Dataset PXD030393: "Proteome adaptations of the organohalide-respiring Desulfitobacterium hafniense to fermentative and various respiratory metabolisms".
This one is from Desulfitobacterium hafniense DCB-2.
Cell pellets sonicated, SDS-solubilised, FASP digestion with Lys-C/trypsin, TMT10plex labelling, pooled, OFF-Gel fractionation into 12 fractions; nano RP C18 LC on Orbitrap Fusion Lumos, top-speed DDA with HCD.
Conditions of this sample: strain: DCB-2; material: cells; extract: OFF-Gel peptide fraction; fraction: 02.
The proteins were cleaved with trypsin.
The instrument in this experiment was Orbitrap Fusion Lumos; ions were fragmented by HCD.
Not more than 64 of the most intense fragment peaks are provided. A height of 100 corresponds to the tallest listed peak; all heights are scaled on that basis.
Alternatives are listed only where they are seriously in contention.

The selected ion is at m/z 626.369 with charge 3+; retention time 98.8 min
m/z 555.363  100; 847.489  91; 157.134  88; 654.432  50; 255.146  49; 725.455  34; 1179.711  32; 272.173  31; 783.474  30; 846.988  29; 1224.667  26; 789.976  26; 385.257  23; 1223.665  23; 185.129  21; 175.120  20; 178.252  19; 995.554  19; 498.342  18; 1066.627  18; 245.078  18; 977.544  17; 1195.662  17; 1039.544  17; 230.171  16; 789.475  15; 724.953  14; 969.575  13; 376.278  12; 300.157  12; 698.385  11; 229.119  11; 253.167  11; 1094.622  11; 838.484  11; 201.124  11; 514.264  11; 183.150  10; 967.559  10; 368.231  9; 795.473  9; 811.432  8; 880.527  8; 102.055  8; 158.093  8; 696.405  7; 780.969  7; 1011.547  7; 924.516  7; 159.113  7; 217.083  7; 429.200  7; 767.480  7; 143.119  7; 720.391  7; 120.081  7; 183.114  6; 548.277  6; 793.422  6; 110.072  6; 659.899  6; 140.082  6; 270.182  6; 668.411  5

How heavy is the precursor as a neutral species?
Using (m/z − 1.00728) × 3, the mass is 1876.085 Da.

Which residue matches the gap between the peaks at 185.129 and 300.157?
The separation is 115.028, consistent with aspartate (D) at residue mass 115.027.

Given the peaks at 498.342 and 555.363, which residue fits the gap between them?
gap=57.021; residue=glycine (G); residue mass=57.021

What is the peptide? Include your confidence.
{"ALDEIRPISVEVGILPR": "99%"}

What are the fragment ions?
102.06 (immonium E); 157.13 (a2); 158.09 (y1-NH3); 175.12 (y1); 183.11 (IS-H2O internal); 185.13 (b2); 201.12 (IS internal); 217.08 (DE-CO internal); 229.12 (LD internal); 245.08 (DE internal); 255.15 (y2-NH3); 270.18 (VGI internal); 272.17 (y2); 300.16 (b3); 368.23 (y3-NH3); 385.26 (y3); 429.20 (b4); 498.34 (y4); 514.26 (DEIR internal); 555.36 (y5); 654.43 (y6); 659.90 (y12-NH3 2+); 668.41 (y12 2+); 698.39 (b6); 724.95 (y13 2+); 780.97 (y14-NH3 2+); 783.47 (y7); 789.48 (y14 2+); 789.98 (y14 2+ 13C); 846.99 (y15 2+); 967.56 (a9); 969.58 (y9); 977.54 (b9-H2O); 995.55 (b9); 1066.63 (a10); 1094.62 (b10); 1179.71 (y11); 1223.67 (b11); 1224.67 (b11 13C)

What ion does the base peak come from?
mz=555.363; ion=y5; description=the last 5 residues (GILPR), charge 1+

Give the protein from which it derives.
Polyribonucleotide nucleotidyltransferase (pnp, B8FR00), residues 325 to 341.

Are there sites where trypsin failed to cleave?
Missed cleavages: none.